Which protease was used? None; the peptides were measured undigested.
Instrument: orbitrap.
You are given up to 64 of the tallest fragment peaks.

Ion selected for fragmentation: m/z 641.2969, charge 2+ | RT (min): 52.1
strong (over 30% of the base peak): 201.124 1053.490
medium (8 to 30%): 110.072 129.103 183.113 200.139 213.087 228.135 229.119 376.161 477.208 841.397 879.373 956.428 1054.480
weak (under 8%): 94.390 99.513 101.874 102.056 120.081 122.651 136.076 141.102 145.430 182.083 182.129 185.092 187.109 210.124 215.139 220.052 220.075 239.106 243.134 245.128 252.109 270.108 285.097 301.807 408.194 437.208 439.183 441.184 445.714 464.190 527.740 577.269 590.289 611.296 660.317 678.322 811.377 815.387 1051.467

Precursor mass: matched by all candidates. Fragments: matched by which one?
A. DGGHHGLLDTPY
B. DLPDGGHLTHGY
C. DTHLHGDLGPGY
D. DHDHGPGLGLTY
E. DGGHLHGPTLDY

Which one? B, DLPDGGHLTHGY. Matched b and y ions by option: 1 for A, 9 for B, 4 for C, 1 for D and 1 for E.

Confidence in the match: 0.99
Assigned peaks:
ion	m/z
imm. H	110.072
imm. Y	136.076
y1	182.083
int PD-28	185.092
a2	201.124
int PD	213.087
int LT	215.139
b2	229.119
y2	239.106
int GGH	252.109
int PDG	270.108
y3	376.161
int PDGGH	464.190
y4	477.208
y5	590.289
y8	841.397
y9	956.428
y10	1053.490